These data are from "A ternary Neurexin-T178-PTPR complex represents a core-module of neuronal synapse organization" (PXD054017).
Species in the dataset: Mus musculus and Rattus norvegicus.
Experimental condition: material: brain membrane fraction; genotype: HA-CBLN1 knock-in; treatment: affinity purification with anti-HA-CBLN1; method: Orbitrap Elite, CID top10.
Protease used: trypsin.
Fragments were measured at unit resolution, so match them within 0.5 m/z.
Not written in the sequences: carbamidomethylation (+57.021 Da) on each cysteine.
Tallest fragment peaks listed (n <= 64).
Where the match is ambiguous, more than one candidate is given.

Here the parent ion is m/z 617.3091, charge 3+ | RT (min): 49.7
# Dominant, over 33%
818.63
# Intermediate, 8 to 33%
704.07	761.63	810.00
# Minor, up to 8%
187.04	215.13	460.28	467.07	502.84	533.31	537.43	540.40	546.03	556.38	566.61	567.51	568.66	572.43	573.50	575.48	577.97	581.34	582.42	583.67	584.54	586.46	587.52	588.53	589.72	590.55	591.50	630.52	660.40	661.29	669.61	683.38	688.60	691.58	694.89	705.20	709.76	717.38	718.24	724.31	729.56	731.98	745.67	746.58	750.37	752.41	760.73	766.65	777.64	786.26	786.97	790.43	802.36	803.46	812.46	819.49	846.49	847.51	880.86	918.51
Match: TLNDM(+15.99)RQEYE(-18.01)QLIAK
Match probability: 80%
Precursor neutral mass: 1848.905 Da
What each peak is:
683.38,y6
846.49,y7
630.52,y10++
761.63,y12++
818.63,y13++
546.03,y13+++
583.67,y14+++
704.07,y11++ or b11++
847.51,y7 isotope